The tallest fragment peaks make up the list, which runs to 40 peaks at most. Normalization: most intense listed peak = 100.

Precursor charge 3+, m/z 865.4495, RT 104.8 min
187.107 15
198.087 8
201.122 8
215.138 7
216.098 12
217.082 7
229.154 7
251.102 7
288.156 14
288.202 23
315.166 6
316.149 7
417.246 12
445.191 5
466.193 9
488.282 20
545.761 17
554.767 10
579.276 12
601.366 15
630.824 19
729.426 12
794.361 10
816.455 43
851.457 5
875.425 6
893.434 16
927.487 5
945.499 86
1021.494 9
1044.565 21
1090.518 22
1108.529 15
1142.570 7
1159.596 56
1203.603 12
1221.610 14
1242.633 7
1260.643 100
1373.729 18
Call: YSSQLSQVQSLITN[Deamidated]VESQLAEIR
Assignment confidence: secure, 99%
Alternative assignments: none found
PTMs: deamidation on N14
Molecular formula: C111H184N30O41
Mass error: +1.2 ppm
Intensity explained: 91%
Bond coverage: 18 of 22
Measured neutral mass: 2593.327 Da
Residues the ladder does not order: Y1-S2, S3-Q4, S6-Q7, I22-R23
Peak annotations:
m/z 198.087: int SQ-H2O
m/z 201.122: int LS
m/z 215.138: int IT
m/z 216.098: int SQ
m/z 217.082: int TN[Deamidated]
m/z 251.102: b2
m/z 288.202: y2
m/z 315.166: int SQV
m/z 316.149: int TN[Deamidated]V
m/z 417.246: y3
m/z 445.191: int TN[Deamidated]VE
m/z 466.193: b4
m/z 488.282: y4
m/z 579.276: b5
m/z 601.366: y5
m/z 630.824: y11++
m/z 729.426: y6
m/z 794.361: b7
m/z 816.455: y7
m/z 851.457: y15++
m/z 875.425: b8-H2O
m/z 893.434: b8
m/z 927.487: y8-H2O
m/z 945.499: y8
m/z 1021.494: b9
m/z 1044.565: y9
m/z 1090.518: b10-H2O
m/z 1108.529: b10
m/z 1142.570: y10-NH3
m/z 1159.596: y10
m/z 1203.603: b11-H2O
m/z 1221.610: b11
m/z 1242.633: y11-H2O
m/z 1260.643: y11
m/z 1373.729: y12

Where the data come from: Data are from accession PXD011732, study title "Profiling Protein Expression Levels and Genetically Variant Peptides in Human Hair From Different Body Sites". Sample from Homo sapiens. Digestion was done with trypsin. Run on Q Exactive, fragmented with HCD.